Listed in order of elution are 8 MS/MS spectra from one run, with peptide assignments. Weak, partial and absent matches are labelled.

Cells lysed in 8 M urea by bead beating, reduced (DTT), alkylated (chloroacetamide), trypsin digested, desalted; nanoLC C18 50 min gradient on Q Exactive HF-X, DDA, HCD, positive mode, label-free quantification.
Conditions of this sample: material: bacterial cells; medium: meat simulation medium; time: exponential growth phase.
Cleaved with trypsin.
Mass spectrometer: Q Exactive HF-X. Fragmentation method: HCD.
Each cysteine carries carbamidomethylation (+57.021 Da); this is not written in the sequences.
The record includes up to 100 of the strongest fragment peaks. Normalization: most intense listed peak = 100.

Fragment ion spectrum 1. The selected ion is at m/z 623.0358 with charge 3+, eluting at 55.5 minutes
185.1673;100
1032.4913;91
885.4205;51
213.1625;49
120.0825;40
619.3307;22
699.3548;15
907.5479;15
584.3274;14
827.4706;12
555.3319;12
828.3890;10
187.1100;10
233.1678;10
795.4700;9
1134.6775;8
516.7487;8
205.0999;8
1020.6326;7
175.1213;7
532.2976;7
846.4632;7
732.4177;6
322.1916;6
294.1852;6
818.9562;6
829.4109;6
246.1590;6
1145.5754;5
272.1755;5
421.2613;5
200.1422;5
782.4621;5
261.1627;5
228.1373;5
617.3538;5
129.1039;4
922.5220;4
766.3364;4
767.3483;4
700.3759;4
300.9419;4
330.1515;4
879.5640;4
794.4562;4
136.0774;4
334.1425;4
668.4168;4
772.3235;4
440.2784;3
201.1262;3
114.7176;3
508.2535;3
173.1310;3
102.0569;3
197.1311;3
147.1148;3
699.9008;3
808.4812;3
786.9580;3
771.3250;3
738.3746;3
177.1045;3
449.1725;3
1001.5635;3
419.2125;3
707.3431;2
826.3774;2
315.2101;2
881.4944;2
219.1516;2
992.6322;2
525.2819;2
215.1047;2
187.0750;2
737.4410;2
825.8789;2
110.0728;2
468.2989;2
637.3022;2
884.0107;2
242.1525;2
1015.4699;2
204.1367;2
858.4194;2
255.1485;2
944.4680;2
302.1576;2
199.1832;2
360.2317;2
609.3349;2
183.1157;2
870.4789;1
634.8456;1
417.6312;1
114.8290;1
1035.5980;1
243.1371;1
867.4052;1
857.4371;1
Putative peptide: VIGVRPDGLLNISLM[Oxidation]PR selected as M+1 [99%]
Calculated monoisotopic mass: 1865.0557 Da
Taxon: Carnobacterium maltaromaticum
Order not shown by the fragments: G3-D7
What each peak is:
y1: 175.1213
y2: 272.1755
y3: 419.2125
y4: 532.2976
y5: 619.3307
y6: 732.4177
y7: 846.4632
y15^2: 827.4706
y16^2: 884.0107
b2: 213.1625
b7: 737.4410
b8: 794.4562
b9: 907.5479
b10: 1020.6326
b11: 1134.6775
y2-NH3: 255.1485
y4-CH4SO: 468.2989
y5-CH4SO: 555.3319
y6-CH4SO: 668.4168
y7-CH4SO: 782.4621
y15-CH4SO^2: 795.4700
y15-NH3^2: 818.9562
a2: 185.1673
a10: 992.6322

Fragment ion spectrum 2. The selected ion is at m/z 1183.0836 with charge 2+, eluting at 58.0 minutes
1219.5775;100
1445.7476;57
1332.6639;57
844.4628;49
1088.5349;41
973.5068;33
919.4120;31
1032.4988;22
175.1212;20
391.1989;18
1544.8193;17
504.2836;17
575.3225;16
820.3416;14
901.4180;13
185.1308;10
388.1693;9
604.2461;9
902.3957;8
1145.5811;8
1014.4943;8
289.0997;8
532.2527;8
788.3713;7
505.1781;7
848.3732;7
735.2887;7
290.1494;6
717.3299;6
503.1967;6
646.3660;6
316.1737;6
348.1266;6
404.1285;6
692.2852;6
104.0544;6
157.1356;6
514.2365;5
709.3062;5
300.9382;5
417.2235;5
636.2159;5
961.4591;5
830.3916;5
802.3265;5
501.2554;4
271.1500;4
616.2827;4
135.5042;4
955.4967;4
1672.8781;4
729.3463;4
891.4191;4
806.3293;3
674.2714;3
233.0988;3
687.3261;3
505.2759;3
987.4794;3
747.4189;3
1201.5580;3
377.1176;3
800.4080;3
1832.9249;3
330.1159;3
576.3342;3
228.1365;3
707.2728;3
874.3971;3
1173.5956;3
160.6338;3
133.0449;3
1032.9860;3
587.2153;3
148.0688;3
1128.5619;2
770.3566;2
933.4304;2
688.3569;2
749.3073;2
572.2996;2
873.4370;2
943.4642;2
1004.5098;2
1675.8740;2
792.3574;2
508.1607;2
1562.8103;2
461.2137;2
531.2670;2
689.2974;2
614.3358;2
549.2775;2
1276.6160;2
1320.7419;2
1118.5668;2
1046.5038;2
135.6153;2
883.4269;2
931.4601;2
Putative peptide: ALMTDCQVLIMDEPTAALTDR selected as M+1 [99%]
Calculated monoisotopic mass: 2363.1171 Da
Taxon: Carnobacterium maltaromaticum
Order not shown by the fragments: A1-L2, P14-T15
What each peak is:
y1: 175.1212
y2: 290.1494
y3: 391.1989
y4: 504.2836
y5: 575.3225
y6: 646.3660
y8: 844.4628
y9: 973.5068
y10: 1088.5349
y11: 1219.5775
y12: 1332.6639
y13: 1445.7476
y14: 1544.8193
y15: 1672.8781
y16: 1832.9249
b2: 185.1308
b3: 316.1737
b4: 417.2235
b5: 532.2527
b6: 692.2852
b7: 820.3416
b8: 919.4120
b9: 1032.4988
b10: 1145.5811
b11: 1276.6160
y9-H2O: 955.4967
y11-H2O: 1201.5580
b5-H2O: 514.2365
b6-H2O: 674.2714
b7-H2O: 802.3265
b9-H2O: 1014.4943
b10-NH3: 1128.5619
a2: 157.1356
a8: 891.4191
a9: 1004.5098
int(QV): 228.1365
int(MT): 233.0988
int(CQ): 289.0997
int(MTD-H2O): 330.1159
int(MTD): 348.1266
int(TDC): 377.1176
int(CQV): 388.1693
int(DCQ): 404.1285
int(LMTD): 461.2137
int(CQVL): 501.2554
int(DCQV): 503.1967
int(TDCQ): 505.1781
int(MTDC): 508.1607
imm M: 104.0544
imm C(cam): 133.0449

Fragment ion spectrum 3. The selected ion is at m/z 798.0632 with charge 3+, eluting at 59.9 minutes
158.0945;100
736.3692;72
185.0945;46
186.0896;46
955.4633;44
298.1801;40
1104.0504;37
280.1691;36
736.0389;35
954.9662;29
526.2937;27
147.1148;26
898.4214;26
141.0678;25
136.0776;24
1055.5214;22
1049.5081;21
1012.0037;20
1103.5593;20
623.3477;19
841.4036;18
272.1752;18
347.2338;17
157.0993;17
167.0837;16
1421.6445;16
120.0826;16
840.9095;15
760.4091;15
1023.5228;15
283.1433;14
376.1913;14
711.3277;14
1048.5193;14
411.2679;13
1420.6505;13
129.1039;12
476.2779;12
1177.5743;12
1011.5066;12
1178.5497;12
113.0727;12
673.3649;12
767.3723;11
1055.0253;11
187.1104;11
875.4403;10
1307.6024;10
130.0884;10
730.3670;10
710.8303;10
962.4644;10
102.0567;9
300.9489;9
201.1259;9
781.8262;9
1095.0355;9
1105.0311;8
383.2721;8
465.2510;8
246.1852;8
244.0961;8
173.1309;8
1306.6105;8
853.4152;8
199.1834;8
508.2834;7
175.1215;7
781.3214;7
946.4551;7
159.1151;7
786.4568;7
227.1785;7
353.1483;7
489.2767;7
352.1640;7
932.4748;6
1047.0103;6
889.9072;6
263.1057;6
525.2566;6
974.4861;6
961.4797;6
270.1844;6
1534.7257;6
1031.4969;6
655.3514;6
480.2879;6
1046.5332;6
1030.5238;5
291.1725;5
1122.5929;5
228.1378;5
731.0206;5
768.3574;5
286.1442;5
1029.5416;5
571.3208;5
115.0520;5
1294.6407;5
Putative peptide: NAPSILDFLNEESSNHFETVK selected as M+1 [90%] or NAPSILDFLNEESSN[Deamidated]HFETVK [10%]
Deamidation and a 13C precursor both add about 1 Da.
Calculated monoisotopic mass: 2390.1390 Da
Taxon: Carnobacterium maltaromaticum
Order not shown by the fragments: N1-A2, S14-N15
What each peak is (best match):
y1: 147.1148
y2: 246.1852
y3: 347.2338
y4: 476.2779
y5: 623.3477
y6: 760.4091
y8: 961.4797
y9: 1048.5193
y10: 1177.5743
y11: 1306.6105
y12: 1420.6505
y12^2: 710.8303
y13^2: 767.3723
y14^2: 840.9095
y15^2: 898.4214
y16^2: 954.9662
y17^2: 1011.5066
y18^2: 1055.0253
y19^2: 1103.5593
y19^3: 736.0389
b2: 186.0896
b3: 283.1433
y1-H2O: 129.1039
y1-NH3: 130.0884
y9-NH3: 1031.4969
y15-NH3^2: 889.9072
y16-NH3^2: 946.4551
y19-NH3^2: 1095.0355
b4-H2O: 352.1640
b4-NH3: 353.1483
b5-H2O: 465.2510
a2: 158.0945
int(PSI-H2O): 280.1691
int(PSI): 298.1801
int(LDF): 376.1913
int(PSIL): 411.2679
int(ILDF): 489.2767
int(PSILD): 526.2937
int(PSILDF): 673.3649
imm E: 102.0567
imm F: 120.0826
y12^2+i: 711.3277
y19^3+i: 736.3692
y14^2+i: 841.4036
y16^2+i: 955.4633
y17^2+i: 1012.0037
y18^2+i: 1055.5214
y11+i: 1307.6024
y12+i: 1421.6445

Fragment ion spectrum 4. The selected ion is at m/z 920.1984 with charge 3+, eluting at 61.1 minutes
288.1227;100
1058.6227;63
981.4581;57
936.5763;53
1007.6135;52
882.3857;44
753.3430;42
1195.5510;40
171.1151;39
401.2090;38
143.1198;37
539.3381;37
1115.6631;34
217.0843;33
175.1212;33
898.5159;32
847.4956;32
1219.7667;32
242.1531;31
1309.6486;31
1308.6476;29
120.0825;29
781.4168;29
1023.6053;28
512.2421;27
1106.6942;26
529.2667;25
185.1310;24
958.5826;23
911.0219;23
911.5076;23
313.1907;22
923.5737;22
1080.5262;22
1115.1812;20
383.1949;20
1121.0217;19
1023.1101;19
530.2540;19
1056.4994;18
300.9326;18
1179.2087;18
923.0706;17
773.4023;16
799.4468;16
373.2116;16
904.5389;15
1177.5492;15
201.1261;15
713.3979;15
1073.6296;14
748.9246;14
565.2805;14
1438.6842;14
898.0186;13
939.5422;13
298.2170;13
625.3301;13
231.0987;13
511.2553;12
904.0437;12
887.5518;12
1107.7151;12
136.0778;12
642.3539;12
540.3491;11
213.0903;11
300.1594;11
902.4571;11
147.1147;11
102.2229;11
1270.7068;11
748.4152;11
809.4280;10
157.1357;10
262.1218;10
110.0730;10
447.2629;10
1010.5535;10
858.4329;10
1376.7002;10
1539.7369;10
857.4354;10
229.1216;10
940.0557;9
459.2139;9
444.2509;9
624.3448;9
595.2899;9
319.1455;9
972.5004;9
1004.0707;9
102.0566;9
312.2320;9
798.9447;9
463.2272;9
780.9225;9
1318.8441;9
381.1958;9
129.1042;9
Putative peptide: SEALQIAEAANLDLVLVAPTAKPPVAR selected as M+1 [99%]
Calculated monoisotopic mass: 2756.5436 Da
Taxon: Carnobacterium maltaromaticum
Order not shown by the fragments: S1-E2, N11-L14, L16-V17, P19-K22, P23-A26
What each peak is:
y1: 175.1212
y5: 539.3381
y9: 936.5763
y10: 1007.6135
y12: 1219.7667
y13: 1318.8441
y17^2: 887.5518
y18^2: 923.0706
y19^2: 958.5826
y20^2: 1023.1101
y21^2: 1058.6227
b2: 217.0843
b3: 288.1227
b4: 401.2090
b5: 529.2667
b6: 642.3539
b7: 713.3979
b4-H2O: 383.1949
b5-H2O: 511.2553
b5-NH3: 512.2421
b6-H2O: 624.3448
b6-NH3: 625.3301
b13-NH3: 1309.6486
a4: 373.2116
int(VLV): 312.2320
int(ALQ): 313.1907
imm E: 102.0566
y18^2+i: 923.5737
y20^2+i: 1023.6053

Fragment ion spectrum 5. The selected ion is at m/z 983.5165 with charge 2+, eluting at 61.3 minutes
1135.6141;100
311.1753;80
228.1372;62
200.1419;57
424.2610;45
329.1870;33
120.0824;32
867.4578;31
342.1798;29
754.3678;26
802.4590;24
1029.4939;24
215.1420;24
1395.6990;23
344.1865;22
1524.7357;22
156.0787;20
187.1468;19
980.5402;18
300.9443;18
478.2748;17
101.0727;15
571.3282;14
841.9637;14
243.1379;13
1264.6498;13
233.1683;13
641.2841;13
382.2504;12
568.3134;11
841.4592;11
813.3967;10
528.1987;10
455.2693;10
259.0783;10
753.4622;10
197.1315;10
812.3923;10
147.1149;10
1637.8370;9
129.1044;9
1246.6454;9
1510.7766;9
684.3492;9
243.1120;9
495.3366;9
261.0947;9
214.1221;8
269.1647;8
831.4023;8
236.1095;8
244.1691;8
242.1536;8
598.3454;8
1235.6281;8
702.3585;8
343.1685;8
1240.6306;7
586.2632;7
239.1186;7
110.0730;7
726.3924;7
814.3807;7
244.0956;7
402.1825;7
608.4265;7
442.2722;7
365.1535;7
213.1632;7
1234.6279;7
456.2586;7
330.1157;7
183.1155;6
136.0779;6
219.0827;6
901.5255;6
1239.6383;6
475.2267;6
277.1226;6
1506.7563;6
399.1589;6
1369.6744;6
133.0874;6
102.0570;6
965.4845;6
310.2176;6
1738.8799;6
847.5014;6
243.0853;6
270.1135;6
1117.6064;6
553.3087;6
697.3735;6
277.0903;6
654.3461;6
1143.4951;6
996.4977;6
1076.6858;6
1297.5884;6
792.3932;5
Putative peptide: NITIEMEPGDEELLLLH [90%]
Calculated monoisotopic mass: 1964.9765 Da
Taxon: Carnobacterium maltaromaticum
Order not shown by the fragments: N1-I2, P8-E12
What each peak is:
y1: 156.0787
y2: 269.1647
y3: 382.2504
y4: 495.3366
y5: 608.4265
y10: 1135.6141
y10^2: 568.3134
y11: 1264.6498
y12: 1395.6990
y13: 1524.7357
y14: 1637.8370
y15: 1738.8799
b2: 228.1372
b3: 329.1870
b4: 442.2722
b6: 702.3585
b7: 831.4023
y10-H2O: 1117.6064
y11-H2O: 1246.6454
b3-H2O: 311.1753
b4-H2O: 424.2610
b5-H2O: 553.3087
b6-H2O: 684.3492
b7-H2O: 813.3967
b7-NH3: 814.3807
a2: 200.1419
int(IT-CO): 187.1468
int(IT-H2O): 197.1315
int(IT): 215.1420
int(EM-H2O): 243.0853
int(IE): 243.1379
int(EM): 261.0947
int(PGD): 270.1135
int(TIE): 344.1865
int(EPGD): 399.1589
int(TIEM): 475.2267
int(PGDEE): 528.1987
int(PGDEEL): 641.2841
imm E: 102.0570
imm H: 110.0730

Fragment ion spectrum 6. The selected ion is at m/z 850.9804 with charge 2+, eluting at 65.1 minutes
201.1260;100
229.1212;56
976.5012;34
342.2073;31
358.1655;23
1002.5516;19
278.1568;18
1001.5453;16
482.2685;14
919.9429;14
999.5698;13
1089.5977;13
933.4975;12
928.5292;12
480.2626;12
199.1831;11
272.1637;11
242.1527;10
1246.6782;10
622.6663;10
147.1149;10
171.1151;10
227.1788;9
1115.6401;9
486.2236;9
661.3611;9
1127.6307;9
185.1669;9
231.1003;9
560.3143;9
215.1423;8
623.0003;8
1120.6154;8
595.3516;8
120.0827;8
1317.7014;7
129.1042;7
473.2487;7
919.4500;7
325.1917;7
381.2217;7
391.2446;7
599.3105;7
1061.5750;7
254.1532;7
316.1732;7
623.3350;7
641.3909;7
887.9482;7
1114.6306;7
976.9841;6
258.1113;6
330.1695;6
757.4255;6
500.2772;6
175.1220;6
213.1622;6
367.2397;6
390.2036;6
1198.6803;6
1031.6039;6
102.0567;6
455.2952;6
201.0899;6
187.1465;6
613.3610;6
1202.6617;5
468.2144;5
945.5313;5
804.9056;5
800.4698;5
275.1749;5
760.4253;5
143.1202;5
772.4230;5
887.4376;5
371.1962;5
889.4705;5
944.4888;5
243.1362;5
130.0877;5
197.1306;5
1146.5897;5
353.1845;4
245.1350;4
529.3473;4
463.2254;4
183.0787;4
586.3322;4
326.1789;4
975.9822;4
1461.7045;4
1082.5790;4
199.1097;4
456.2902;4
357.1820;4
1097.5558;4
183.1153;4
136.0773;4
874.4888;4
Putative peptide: IDLIMIGATGLNALER selected as M+1 [55%]
What each peak is:
y1: 175.1220
y7: 772.4230
y10: 1001.5453
y11: 1114.6306
y12^2: 623.3350
b2: 229.1212
b3: 342.2073
b4: 455.2952
b5: 586.3322
b9: 928.5292
a2: 201.1260
int(IGA): 242.1527
int(TGL-H2O): 254.1532
int(TGL): 272.1637
int(DLIM): 473.2487
imm E: 102.0567
y10+i: 1002.5516
y11+i: 1115.6401

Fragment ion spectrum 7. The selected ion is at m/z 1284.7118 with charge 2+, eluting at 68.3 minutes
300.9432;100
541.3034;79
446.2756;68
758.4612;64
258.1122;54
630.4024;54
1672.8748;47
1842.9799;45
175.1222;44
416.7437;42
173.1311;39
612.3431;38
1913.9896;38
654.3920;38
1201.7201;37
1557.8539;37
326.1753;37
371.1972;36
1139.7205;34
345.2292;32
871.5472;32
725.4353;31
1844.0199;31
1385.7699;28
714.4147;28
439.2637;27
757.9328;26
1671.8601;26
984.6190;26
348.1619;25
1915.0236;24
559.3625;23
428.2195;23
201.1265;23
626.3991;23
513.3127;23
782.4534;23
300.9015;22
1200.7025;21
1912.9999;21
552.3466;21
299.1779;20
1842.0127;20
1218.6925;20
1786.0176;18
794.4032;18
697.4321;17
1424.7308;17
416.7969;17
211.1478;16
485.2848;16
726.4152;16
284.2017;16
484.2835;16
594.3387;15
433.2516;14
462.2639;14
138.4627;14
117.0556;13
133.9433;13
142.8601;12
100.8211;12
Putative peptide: AGEILGIAGIDGN[Deamidated]GQSELIQAITGLR selected as M+1 [90%]
Calculated monoisotopic mass: 2566.3602 Da
Taxon: Carnobacterium maltaromaticum
Order not shown by the fragments: A1-E3, G12-Q15, S16-L18, G24-L25
What each peak is:
y1: 175.1222
y3: 345.2292
y4: 446.2756
y5: 559.3625
y6: 630.4024
y7: 758.4612
y8: 871.5472
y11: 1200.7025
y15: 1557.8539
y16: 1672.8748
y18: 1842.9799
b3: 258.1122
b4: 371.1972
b5: 484.2835
b6: 541.3034
b7: 654.3920
b8: 725.4353
b9: 782.4534
a6: 513.3127
a7: 626.3991
a8: 697.4321
int(ILG): 284.2017
int(GIAG): 299.1779

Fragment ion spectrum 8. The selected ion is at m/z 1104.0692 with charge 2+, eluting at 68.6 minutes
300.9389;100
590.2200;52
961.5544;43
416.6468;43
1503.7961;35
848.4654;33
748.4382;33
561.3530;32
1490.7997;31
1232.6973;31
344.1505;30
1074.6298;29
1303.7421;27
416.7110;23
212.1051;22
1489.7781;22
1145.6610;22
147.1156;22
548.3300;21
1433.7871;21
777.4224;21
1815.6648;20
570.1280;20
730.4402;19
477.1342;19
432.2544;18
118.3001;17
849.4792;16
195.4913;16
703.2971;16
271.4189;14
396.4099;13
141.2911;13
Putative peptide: IDDMDIAEASALLATDGMLIK selected as M+1 [99%]
Calculated monoisotopic mass: 2205.0909 Da
Taxon: Carnobacterium maltaromaticum
Order not shown by the fragments: I1-D3, M4-D5, A7-E8, T15-D16, G17-I20
What each peak is:
y1: 147.1156
y5: 561.3530
y7: 777.4224
y8: 848.4654
y9: 961.5544
y10: 1074.6298
y11: 1145.6610
y12: 1232.6973
y13: 1303.7421
y15: 1503.7961
b3: 344.1505
b5: 590.2200
b6: 703.2971
int(DDMD): 477.1342